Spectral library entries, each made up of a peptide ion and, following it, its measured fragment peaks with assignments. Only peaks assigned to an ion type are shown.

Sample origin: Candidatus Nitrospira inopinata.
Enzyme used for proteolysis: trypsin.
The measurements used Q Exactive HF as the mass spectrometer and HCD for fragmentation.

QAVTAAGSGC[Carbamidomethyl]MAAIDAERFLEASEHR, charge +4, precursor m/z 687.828
200.103 ... 11% b2;
201.124 ... 4% internal VT;
218.060 ... 6% internal GC[Carbamidomethyl];
243.135 ... 4% internal LE;
282.146 ... 5% b3-NH3;
299.172 ... 13% b3;
312.179 ... 28% y2;
383.193 ... 6% b4-NH3;
400.220 ... 4% b4;
453.247 ... 7% b5-H2O;
454.228 ... 5% b5-NH3;
471.257 ... 5% b5;
524.284 ... 8% b6-H2O;
525.270 ... 4% b6-NH3;
528.255 ... 4% y4;
542.294 ... 7% b6;
572.799 ... 7% y9++;
581.304 ... 7% b7-H2O;
599.287 ... 13% y5;
637.320 ... 3% y10++;
668.337 ... 7% b8-H2O;
669.326 ... 3% b8-NH3;
672.838 ... 40% y11++;
721.839 ... 4% y12-NH3++;
722.342 ... 4% y12-NH3++ 13C;
725.364 ... 7% b9-H2O;
728.333 ... 8% y6;
730.351 ... 58% y12++;
786.894 ... 59% y13++;
822.412 ... 96% y14++;
841.412 ... 3% y7;
857.931 ... 100% y15++;
885.390 ... 11% b10-H2O;
903.400 ... 14% b10;
914.945 ... 3% y16-NH3++;
923.451 ... 58% y16++;
988.486 ... 6% y8;
1003.465 ... 16% y17++;
1016.425 ... 5% b11-H2O;
1031.976 ... 15% y18++;
1104.004 ... 10% y20++;
1139.524 ... 5% y21++
Confidence: very high, 99%

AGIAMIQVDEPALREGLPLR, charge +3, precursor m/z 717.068
171.113 ... 3% internal GI;
175.090 ... 5% internal AM-CO;
175.119 ... 24% y1;
185.129 ... 3% internal IA;
200.140 ... 3% internal QV-CO;
203.085 ... 8% internal AM;
211.145 ... 2% internal LP;
214.156 ... 3% a3;
217.137 ... 6% internal MI-CO;
228.135 ... 4% internal QV;
242.150 ... 46% b3;
245.077 ... 2% internal DE;
245.133 ... 2% internal MI;
268.167 ... 4% internal GLP;
285.193 ... 10% a4;
313.188 ... 27% b4;
316.170 ... 5% internal IAM;
368.230 ... 17% y3-NH3;
373.191 ... 9% internal MIQ;
381.250 ... 5% internal GLPL;
385.257 ... 6% y3;
416.234 ... 13% a5;
444.229 ... 23% b5;
481.315 ... 2% y4-NH3;
529.318 ... 4% a6;
552.831 ... 3% y10-NH3++;
555.363 ... 10% y5;
557.311 ... 4% b6;
561.344 ... 50% y10++;
616.860 ... 9% y11-H2O++;
625.866 ... 77% y11++;
683.379 ... 38% y12++;
732.914 ... 44% y13++;
787.938 ... 19% y14-H2O++;
788.433 ... 32% y14-NH3++;
796.943 ... 95% y14++;
823.476 ... 2% y7-NH3;
853.485 ... 100% y15++;
910.491 ... 3% y16-NH3++;
919.005 ... 76% y16++;
946.013 ... 3% y17-NH3++;
954.524 ... 50% y17++;
1104.653 ... 8% y10-NH3;
1348.719 ... 2% y12-NH3
Confidence: very high, 99%

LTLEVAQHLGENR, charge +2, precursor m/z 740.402
110.072 ... 11% immonium H;
112.087 ... 3% immonium R-NH3;
171.113 ... 2% internal VA;
175.119 ... 18% y1;
187.145 ... 26% a2;
197.129 ... 20% b2-H2O;
200.103 ... 2% internal AQ;
201.124 ... 4% internal EV-CO;
215.140 ... 38% b2;
229.119 ... 4% internal EV;
243.134 ... 24% internal LE;
251.151 ... 2% internal HL;
272.136 ... 4% y2-NH3;
289.162 ... 29% y2;
299.172 ... 3% internal VAQ;
310.213 ... 32% b3-H2O;
326.171 ... 4% internal TLE-H2O;
328.223 ... 5% b3;
342.203 ... 9% internal LEV;
344.182 ... 18% internal TLE;
363.190 ... 5% y6++;
413.241 ... 4% internal LEVA;
418.208 ... 6% y3;
427.217 ... 3% y7++;
429.272 ... 8% a4;
439.256 ... 6% b4-H2O;
443.250 ... 8% internal TLEV;
450.246 ... 3% internal AQHL;
457.267 ... 24% b4;
462.736 ... 8% y8++;
475.227 ... 43% y4;
503.758 ... 2% y9-NH3++;
512.271 ... 19% y9++;
528.343 ... 4% a5;
538.324 ... 4% b5-H2O;
556.336 ... 6% b5;
567.788 ... 9% y10-H2O++;
576.792 ... 10% y10++;
588.311 ... 38% y5;
609.364 ... 3% b6-H2O;
624.822 ... 3% y11-NH3++;
627.374 ... 3% b6;
633.335 ... 24% y11++;
674.855 ... 3% y12-H2O++;
683.858 ... 18% y12++;
708.340 ... 4% y6-NH3;
725.370 ... 58% y6;
731.400 ... 7% p-H2O++;
755.429 ... 3% b7;
835.415 ... 5% y7-H2O;
836.403 ... 9% y7-NH3;
853.429 ... 41% y7;
892.490 ... 8% b8;
907.439 ... 6% y8-NH3;
924.466 ... 100% y8;
1005.580 ... 4% b9;
1006.503 ... 4% y9-NH3;
1023.534 ... 47% y9;
1134.565 ... 5% y10-H2O;
1135.553 ... 4% y10-NH3;
1152.578 ... 38% y10;
1265.664 ... 21% y11
Confidence: very high, 99%